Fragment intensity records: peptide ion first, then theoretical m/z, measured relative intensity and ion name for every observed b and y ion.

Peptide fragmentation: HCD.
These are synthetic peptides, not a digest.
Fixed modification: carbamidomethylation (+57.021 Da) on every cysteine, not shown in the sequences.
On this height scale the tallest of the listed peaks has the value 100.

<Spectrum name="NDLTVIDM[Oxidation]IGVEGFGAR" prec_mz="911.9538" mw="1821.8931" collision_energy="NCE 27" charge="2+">
<moz>175.119 230.077 246.156 303.178 343.161 444.209 507.267 543.277 636.310 656.361 735.378 792.400 905.484 918.424 1031.508 1052.519 1167.546 1280.630 1316.640 1379.699 1480.746</moz>
<int>6 33 4 19 46 35 29 16 27 9 10 68 22 11 6 28 92 100 5 45 30</int>
<annotation>"y1" "b2" "y2" "y3" "b3" "b4" "y5" "b5" "y6" "b6" "y7" "y8" "y9" "b8" "b9" "y10" "y11" "y12" "b12" "y13" "y14"</annotation>
</Spectrum>

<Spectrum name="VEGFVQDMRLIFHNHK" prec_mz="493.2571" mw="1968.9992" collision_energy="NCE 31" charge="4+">
<moz>147.113 229.118 284.172 286.140 341.675 398.215 398.217 399.222 433.208 480.251 513.273 535.274 581.303 598.329 624.318 655.843 682.342 719.872 769.406 842.941 871.451</moz>
<int>14 32 16 6 3 15 15 7 2 2 10 11 7 43 3 45 30 100 71 6 7</int>
<annotation>"y1" "b2" "y2" "b3" "y5^2" "y3" "y6^2" "y9^3" "b4" "y11^3" "y12^3" "y4" "y14^3" "y9^2" "y15^3" "y10^2" "y5" "y11^2" "y12^2" "y13^2" "y14^2"</annotation>
</Spectrum>

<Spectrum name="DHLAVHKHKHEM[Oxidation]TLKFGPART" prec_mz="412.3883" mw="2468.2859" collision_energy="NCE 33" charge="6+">
<moz>120.066 222.632 253.093 276.167 347.204 366.177 388.724 401.222 401.888 437.214 444.257 445.266 493.914 501.278 527.597 536.283 565.291 645.344 648.346 673.342 776.441</moz>
<int>14 17 59 30 100 24 7 3 4 21 27 6 3 26 4 9 6 3 22 4 3</int>
<annotation>"y1" "y4^2" "b2" "y2" "y3" "b3" "y7^2" "b7^2" "b10^3" "b4" "y4" "y8^2" "b12^3" "y5" "b13^3" "b5" "b14^3" "y16^3" "y6" "b6" "y7"</annotation>
</Spectrum>

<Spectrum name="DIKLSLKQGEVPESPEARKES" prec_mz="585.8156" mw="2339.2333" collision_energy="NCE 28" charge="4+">
<moz>106.050 229.118 295.666 357.213 377.188 408.714 452.230 463.787 470.297 472.232 492.298 519.289 556.819 565.278 590.326 606.353 614.812 624.322 662.016 679.333 704.715 707.844 719.401 762.917 771.873 798.508 816.421 903.453</moz>
<int>39 23 10 6 9 39 31 9 8 8 5 7 12 100 13 16 17 29 42 9 49 39 38 21 14 9 23 10</int>
<annotation>"y1" "b2" "y5^2" "b3" "y10^3" "y7^2" "y8^2" "b8^2" "b4" "y13^3" "b9^2" "y4" "b10^2" "y10^2" "y5" "b11^2" "y11^2" "y17^3" "y18^3" "y12^2" "y19^3" "y13^2" "b13^2" "b14^2" "y14^2" "b7" "y7" "y8"</annotation>
</Spectrum>

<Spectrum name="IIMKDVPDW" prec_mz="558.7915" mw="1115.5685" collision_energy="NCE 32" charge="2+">
<moz>205.097 227.175 320.124 358.216 417.177 486.311 516.245 601.338 700.406 759.367 797.459 890.408 912.486 1003.492</moz>
<int>53 45 28 3 100 3 9 31 53 16 5 80 26 18</int>
<annotation>"y1" "b2" "y2" "b3" "y3" "b4" "y4" "b5" "b6" "y6" "b7" "y7" "b8" "y8"</annotation>
</Spectrum>

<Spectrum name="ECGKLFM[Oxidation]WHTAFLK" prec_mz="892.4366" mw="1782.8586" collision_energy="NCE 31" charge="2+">
<moz>147.113 260.197 290.081 347.102 407.265 475.197 478.302 579.350 588.281 653.789 689.308 716.409 719.389 735.349 747.900 762.842 819.384 827.915 902.488 1049.524 1196.592 1205.523 1306.571 1309.676 1377.608 1494.793 1524.676</moz>
<int>56 65 58 23 74 27 50 91 72 21 46 76 19 36 42 74 40 38 63 44 100 15 17 79 19 16 16</int>
<annotation>"y1" "y2" "b2" "b3" "y3" "b4" "y4" "y5" "b5" "b10^2" "b11^2" "y6" "y11^2" "b6" "y12^2" "b12^2" "b13^2" "y13^2" "y7" "y8" "y9" "b9" "b10" "y10" "b11" "y12" "b12"</annotation>
</Spectrum>

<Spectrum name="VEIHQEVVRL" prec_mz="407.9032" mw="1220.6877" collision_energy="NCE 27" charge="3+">
<moz>132.102 229.118 240.134 243.674 288.203 304.164 342.202 368.685 372.224 387.271 440.754 479.261 486.340 497.296 561.817 607.320 615.382 736.362 743.441 835.431 880.500</moz>
<int>1 10 1 1 6 1 1 1 1 12 100 1 14 32 44 2 28 3 63 1 12</int>
<annotation>"y1" "b2" "b4^2" "y4^2" "y2" "b5^2" "b3" "b6^2" "y6^2" "y3" "y7^2" "b4" "y4" "y8^2" "y9^2" "b5" "y5" "b6" "y6" "b7" "y7"</annotation>
</Spectrum>

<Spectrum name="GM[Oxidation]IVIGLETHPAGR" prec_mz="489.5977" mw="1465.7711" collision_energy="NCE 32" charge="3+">
<moz>175.119 200.619 205.064 232.140 269.148 303.178 318.148 319.672 384.193 400.230 417.217 440.735 469.246 525.788 537.289 575.322 631.864 638.337 767.379 880.464 937.485 1050.569</moz>
<int>12 2 100 6 8 4 43 10 12 100 10 17 81 83 31 33 9 39 35 9 55 18</int>
<annotation>"y1" "y4^2" "b2" "y2" "y5^2" "y3" "b3" "y6^2" "y7^2" "y4" "b4" "y8^2" "y9^2" "y10^2" "y5" "y11^2" "y12^2" "y6" "y7" "y8" "y9" "y10"</annotation>
</Spectrum>

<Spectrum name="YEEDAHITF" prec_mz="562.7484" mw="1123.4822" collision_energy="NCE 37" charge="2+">
<moz>166.086 267.134 293.113 373.143 517.277 703.341 745.279 832.384 961.426</moz>
<int>100 27 52 15 15 15 31 15 21</int>
<annotation>"y1" "y2" "b2" "b6^2" "y4" "y6" "b6" "y7" "y8"</annotation>
</Spectrum>